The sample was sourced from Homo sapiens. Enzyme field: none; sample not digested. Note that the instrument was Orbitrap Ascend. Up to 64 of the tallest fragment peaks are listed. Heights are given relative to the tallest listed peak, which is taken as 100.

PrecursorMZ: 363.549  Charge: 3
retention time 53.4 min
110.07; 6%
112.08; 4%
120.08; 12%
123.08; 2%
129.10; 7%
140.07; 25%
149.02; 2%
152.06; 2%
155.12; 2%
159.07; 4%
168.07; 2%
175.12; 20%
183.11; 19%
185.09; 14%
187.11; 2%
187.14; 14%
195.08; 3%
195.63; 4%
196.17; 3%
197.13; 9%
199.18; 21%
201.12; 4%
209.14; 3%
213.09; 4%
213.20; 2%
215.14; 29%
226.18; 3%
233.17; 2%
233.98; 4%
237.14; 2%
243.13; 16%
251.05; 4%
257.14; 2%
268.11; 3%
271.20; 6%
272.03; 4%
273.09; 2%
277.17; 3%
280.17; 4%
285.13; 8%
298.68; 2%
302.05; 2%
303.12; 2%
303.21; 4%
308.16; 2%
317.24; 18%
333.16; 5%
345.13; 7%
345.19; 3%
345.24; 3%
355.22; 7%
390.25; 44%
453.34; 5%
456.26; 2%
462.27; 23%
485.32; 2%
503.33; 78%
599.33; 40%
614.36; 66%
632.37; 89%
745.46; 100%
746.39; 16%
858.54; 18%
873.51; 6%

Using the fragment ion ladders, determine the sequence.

Precursor neutral mass is 1087.625 Da (m/z 363.549, charge state 3+).

y series, C-terminal end first, starting from the mass of water plus a proton (19.018):
y1 175.12: +156.10 = R
y2 303.21: +128.09 = K
y3 390.25: +87.04 = S
y4 503.33: +113.08 = L/I
y5 632.37: +129.04 = E
y6 745.46: +113.09 = L/I
y7 858.54: +113.08 = L/I
Interval from the last y ion to the full peptide (MH+): 230.09 = a gap, perhaps E + T, or M + V

Partial sequence: [230.09]LLELSKR. I and L are not distinguished.

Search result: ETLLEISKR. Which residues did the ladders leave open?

The gap of 230.09 is ET, calculated 230.090.
The peptide's calculated mass is 1087.624 Da.

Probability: 99%
Annotated peaks: y1 at 175.12, internal-IS-H2O at 183.11, internal-TL-CO at 187.14, y3++ at 195.63, internal-TL-H2O at 197.13, internal-IS at 201.12, b2-H2O at 213.09, internal-TL at 215.14, internal-LE at 243.13, y2 at 303.21, y3 at 390.25, y4-H2O at 485.32, y4 at 503.33, y5-H2O at 614.36, y5 at 632.37, y6 at 745.46, y7 at 858.54